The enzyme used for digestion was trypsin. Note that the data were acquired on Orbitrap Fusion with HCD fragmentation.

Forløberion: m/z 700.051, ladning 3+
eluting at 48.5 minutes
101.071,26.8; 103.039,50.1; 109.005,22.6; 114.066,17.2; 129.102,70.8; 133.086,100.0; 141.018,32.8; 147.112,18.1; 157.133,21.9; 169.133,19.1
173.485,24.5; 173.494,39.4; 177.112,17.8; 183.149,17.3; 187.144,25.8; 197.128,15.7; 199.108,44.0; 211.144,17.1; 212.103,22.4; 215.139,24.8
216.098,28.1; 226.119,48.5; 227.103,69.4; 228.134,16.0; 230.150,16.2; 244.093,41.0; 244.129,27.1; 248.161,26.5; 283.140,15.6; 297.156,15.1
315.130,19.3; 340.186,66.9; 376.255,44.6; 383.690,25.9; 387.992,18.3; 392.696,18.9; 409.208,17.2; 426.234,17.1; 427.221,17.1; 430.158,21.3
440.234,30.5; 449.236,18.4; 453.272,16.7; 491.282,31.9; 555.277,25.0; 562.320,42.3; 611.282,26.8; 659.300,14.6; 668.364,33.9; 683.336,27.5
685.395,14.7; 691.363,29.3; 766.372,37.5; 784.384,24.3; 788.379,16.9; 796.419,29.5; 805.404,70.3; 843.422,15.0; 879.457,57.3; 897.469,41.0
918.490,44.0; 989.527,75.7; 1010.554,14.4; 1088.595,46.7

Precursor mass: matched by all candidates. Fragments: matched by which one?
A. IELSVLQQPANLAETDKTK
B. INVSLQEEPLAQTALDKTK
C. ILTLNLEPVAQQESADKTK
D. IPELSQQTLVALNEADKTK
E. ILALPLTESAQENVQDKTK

Chosen: D (IPELSQQTLVALNEADKTK).

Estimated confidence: 95%
Assigned peaks: y9+ = 989.53, y1-H2O+ = 129.10, y7+ = 805.40, b3+ = 340.19, b8-H2O+ = 879.46, y10+ = 1088.60, y3+ = 376.26, y8+ = 918.49, y5+ = 562.32, b8+ = 897.47, b6+ = 668.36, y4+ = 491.28, b7+ = 796.42, y6+ = 691.36, internal-PELSQQ = 683.34, immonium Q = 101.07, y2+ = 248.16, internal-PELSQ = 555.28, internal-NEAD = 430.16, internal-NEA = 315.13, y1+ = 147.11, a2+ = 183.15, b2+ = 211.14, internal-PELS = 427.22, y7-NH3+ = 788.38, b4+ = 453.27, y2-H2O+ = 230.15, b9+ = 1010.55